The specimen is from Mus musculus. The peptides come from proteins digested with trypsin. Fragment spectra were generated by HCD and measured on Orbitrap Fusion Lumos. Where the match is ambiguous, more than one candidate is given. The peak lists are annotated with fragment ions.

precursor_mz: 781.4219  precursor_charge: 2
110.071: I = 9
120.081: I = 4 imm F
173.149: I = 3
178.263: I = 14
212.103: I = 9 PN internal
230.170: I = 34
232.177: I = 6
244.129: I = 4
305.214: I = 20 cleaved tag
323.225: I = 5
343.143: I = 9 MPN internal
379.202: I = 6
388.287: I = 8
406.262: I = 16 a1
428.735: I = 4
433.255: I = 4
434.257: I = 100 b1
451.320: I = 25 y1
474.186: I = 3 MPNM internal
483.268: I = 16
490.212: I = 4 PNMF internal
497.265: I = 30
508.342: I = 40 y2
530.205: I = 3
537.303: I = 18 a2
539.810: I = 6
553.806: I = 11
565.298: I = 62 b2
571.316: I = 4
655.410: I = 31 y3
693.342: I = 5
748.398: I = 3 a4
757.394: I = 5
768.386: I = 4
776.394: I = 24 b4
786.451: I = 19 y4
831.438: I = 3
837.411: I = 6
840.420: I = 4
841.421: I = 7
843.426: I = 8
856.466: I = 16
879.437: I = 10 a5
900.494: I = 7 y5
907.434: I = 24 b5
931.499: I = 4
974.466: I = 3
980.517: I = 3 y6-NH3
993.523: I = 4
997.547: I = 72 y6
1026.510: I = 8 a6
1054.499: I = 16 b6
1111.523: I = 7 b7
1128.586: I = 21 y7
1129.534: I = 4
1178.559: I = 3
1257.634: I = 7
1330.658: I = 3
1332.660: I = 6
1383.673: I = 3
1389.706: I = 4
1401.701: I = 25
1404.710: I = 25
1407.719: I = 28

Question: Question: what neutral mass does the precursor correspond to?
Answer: Taking the proton mass 1.00728 off the m/z and then multiplying by 2 gives 1560.829 Da.

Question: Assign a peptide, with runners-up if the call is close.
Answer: (tmtpro)-EMPNMFGK(tmtpro)
Chance of being right: 99%

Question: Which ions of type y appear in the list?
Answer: y1, y2, y3, y4, y5, y6 and y7.